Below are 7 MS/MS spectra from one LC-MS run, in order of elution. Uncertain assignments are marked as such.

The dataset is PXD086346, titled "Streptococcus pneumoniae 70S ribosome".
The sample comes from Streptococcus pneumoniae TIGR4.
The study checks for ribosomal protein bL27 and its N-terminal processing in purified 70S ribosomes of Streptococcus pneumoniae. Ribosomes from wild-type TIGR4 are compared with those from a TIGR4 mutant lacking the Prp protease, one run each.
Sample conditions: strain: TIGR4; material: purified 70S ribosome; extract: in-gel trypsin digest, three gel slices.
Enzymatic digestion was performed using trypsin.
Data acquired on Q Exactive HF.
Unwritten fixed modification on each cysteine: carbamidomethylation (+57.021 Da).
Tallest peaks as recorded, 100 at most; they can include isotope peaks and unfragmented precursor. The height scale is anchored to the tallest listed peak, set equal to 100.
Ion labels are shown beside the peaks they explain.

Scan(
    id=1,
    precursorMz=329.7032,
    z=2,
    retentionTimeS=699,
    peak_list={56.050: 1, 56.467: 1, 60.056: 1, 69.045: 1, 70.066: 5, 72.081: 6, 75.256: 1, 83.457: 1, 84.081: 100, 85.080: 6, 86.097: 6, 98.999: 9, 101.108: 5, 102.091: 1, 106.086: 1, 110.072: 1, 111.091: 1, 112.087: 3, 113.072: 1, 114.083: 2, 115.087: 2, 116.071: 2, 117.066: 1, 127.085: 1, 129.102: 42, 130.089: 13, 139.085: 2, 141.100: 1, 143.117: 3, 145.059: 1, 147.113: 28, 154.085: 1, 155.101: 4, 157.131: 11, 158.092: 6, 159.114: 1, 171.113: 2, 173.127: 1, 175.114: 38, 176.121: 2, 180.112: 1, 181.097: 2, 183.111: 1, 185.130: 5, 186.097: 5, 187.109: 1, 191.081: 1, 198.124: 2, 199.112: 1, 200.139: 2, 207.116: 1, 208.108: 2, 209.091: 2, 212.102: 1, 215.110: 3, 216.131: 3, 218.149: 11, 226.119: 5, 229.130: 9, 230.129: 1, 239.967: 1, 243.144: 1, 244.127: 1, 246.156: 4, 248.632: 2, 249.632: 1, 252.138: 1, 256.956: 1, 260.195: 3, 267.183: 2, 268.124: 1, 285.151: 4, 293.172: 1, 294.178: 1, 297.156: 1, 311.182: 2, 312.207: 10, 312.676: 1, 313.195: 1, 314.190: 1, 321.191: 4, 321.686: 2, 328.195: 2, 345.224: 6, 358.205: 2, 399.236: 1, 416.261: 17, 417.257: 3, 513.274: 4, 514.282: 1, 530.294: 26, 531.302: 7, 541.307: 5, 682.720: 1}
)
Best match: unknown
Precursor neutral mass: 657.392 Da

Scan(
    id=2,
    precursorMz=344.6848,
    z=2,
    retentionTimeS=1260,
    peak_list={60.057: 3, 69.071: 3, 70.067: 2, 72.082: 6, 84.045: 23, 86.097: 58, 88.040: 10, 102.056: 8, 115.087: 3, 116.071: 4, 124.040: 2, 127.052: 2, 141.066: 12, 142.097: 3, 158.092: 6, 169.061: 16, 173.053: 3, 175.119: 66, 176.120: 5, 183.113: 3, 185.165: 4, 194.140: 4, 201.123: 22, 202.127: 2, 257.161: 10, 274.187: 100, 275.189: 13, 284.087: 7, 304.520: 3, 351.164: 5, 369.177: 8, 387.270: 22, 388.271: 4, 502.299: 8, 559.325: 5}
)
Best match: none found
Precursor neutral mass: 687.355 Da

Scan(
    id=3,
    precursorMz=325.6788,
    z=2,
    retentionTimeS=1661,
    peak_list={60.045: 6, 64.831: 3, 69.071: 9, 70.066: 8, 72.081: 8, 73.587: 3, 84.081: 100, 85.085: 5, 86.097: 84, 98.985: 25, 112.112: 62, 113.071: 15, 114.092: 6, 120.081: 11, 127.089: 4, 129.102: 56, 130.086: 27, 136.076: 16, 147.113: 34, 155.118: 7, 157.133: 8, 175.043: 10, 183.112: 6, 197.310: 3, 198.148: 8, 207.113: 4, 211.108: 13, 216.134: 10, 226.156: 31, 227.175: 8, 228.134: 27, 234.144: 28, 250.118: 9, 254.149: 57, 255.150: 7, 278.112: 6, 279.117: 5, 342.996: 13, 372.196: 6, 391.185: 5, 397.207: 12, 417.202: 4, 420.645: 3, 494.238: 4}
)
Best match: no confident match
Precursor neutral mass: 649.343 Da

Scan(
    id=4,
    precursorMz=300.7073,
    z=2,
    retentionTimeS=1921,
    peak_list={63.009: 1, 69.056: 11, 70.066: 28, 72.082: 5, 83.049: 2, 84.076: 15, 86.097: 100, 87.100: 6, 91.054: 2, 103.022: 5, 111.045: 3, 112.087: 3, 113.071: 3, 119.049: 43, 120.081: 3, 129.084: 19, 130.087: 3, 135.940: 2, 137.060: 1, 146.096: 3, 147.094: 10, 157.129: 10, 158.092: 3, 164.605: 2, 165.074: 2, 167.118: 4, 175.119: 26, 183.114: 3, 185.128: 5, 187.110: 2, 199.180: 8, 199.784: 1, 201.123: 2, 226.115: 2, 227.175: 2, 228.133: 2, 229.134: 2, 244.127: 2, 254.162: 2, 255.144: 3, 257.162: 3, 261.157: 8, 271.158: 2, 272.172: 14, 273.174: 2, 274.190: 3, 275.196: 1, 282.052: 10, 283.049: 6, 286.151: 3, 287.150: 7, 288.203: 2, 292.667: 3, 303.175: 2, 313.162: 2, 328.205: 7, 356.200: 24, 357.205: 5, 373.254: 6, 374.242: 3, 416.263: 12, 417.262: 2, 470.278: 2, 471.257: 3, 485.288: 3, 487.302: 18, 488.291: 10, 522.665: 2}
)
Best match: unassigned
Precursor neutral mass: 599.400 Da

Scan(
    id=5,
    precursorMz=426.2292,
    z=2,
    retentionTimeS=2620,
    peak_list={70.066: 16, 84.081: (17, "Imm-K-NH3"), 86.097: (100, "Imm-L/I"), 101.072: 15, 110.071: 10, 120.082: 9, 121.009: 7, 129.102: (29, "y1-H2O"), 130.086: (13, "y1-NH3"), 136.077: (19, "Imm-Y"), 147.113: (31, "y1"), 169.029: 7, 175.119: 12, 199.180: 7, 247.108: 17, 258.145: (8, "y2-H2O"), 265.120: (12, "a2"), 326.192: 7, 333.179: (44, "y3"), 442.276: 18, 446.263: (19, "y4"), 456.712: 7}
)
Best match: EYLIGEK [70%]; alternatively something else [30%]
Precursor neutral mass: 850.444 Da

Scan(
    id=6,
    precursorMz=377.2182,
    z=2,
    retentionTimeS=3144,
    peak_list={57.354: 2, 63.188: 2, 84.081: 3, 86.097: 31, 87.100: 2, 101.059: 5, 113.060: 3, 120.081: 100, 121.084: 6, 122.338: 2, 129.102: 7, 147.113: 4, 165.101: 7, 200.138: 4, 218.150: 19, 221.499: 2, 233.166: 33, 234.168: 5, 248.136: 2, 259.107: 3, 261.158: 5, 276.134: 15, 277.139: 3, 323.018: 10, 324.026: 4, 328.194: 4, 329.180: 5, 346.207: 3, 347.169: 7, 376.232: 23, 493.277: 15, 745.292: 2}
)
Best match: unidentified
Precursor neutral mass: 752.422 Da

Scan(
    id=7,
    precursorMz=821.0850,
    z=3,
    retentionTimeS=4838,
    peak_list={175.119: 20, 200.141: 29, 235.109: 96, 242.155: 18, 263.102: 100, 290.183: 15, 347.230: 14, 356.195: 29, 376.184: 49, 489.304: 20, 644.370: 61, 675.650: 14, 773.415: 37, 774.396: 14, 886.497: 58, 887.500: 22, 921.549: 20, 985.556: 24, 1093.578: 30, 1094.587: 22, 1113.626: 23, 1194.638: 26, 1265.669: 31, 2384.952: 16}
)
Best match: unknown
Precursor neutral mass: 2460.233 Da
Several fragments fit a peptide of similar m/z: NLQAQDYDASQIQVLEGLEAVR, 3+, precursor 820.75. Ions: 175.119 is y1, 356.195 is b3, 644.370 is y6, 773.415 is y7, 886.497 is y8, 1113.626 is y10